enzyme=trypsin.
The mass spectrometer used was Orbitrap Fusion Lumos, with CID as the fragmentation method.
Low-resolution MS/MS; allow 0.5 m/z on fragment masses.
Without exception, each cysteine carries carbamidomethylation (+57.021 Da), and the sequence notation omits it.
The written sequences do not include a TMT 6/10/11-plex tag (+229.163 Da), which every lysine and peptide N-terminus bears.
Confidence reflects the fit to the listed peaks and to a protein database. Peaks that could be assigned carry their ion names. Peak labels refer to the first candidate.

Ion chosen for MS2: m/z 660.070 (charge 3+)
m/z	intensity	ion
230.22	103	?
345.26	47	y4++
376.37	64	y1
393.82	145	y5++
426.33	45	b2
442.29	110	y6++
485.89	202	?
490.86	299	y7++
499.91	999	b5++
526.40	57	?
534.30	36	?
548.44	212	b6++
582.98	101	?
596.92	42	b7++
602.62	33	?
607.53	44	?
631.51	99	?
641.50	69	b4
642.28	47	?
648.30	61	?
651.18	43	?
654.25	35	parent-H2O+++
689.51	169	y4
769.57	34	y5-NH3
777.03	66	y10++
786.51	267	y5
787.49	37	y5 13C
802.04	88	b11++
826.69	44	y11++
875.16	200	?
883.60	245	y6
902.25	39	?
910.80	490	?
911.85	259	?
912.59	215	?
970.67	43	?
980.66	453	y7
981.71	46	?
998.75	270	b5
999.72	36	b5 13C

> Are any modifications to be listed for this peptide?
Negative.

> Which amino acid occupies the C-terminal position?
That is lysine (K).

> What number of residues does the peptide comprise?
12 residues.

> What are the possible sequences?
1. PVSQKPPPPSEK: very strong

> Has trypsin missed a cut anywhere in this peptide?
No, none.

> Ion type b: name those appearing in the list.
b2, b4, b5, b6, b7 and b11.

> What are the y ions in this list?
y1, y4, y5, y6, y7, y10 and y11.